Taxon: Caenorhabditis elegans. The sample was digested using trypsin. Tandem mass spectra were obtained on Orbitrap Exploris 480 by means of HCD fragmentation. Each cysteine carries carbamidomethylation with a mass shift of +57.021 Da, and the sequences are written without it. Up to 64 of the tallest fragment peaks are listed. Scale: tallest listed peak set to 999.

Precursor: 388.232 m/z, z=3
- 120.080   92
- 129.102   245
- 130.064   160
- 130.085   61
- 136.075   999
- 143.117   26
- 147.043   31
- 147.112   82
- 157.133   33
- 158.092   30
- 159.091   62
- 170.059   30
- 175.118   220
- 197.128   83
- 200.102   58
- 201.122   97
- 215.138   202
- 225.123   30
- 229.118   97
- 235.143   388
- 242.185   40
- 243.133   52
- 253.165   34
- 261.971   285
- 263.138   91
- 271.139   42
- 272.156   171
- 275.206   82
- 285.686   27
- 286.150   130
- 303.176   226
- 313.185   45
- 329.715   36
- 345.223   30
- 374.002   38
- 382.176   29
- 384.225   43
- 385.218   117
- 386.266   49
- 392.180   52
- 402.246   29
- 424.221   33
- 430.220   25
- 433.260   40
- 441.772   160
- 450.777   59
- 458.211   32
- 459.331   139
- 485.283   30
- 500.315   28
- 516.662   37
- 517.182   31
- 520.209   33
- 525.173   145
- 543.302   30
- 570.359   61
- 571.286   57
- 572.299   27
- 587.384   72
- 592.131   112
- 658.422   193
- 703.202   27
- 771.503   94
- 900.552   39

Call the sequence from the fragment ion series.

Neutral precursor mass: 1161.674 Da, from m/z 388.232 at charge 3+.

From a start of water plus a proton (19.018), the y ions read from the C-terminal end:
y1 147.112: +128.094 = K
y2 275.206: +128.094 = K
y4 459.331: +184.125 = perhaps A + L/I (order unknown)
y5 587.384: +128.053 = Q
y6 658.422: +71.038 = A
y7 771.503: +113.081 = L/I
y8 900.552: +129.049 = E
The whole peptide (MH+) lies 262.13 above the last y ion, matching perhaps V + Y (order unknown)

For the b series, read from the N-terminus and start from a proton (1.007):
b2 263.138: +262.131 = perhaps V + Y (order unknown)
b3 392.180: +129.042 = E

Putting the steps together: <gap 262.131>ELAQ<gap 184.125>KK. This is not a full sequence. L is written for L/I.

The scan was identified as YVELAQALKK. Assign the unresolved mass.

- YV: calculated 262.132, observed 262.131
- AL: calculated 184.121, observed 184.125
The whole peptide comes to 1161.676 Da, against 1161.674 measured.

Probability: 0.99
Ions assigned:
147.112	y1
275.206	y2
459.331	y4
587.384	y5
658.422	y6
329.715	y6++
771.503	y7
900.552	y8
450.777	y8++
500.315	y9++
263.138	b2
392.180	b3
129.102	y1-H2O
130.085	y1-NH3
570.359	y5-NH3
285.686	y5-NH3++
441.772	y8-H2O++
235.143	a2
200.102	internal AQ
201.122	internal VE-CO
215.138	internal EL-CO
225.123	internal EL-H2O
229.118	internal VE
242.185	internal LK
243.133	internal EL
271.139	internal AQA
313.185	internal LAQ
384.225	internal LAQA
136.075	Imm-Y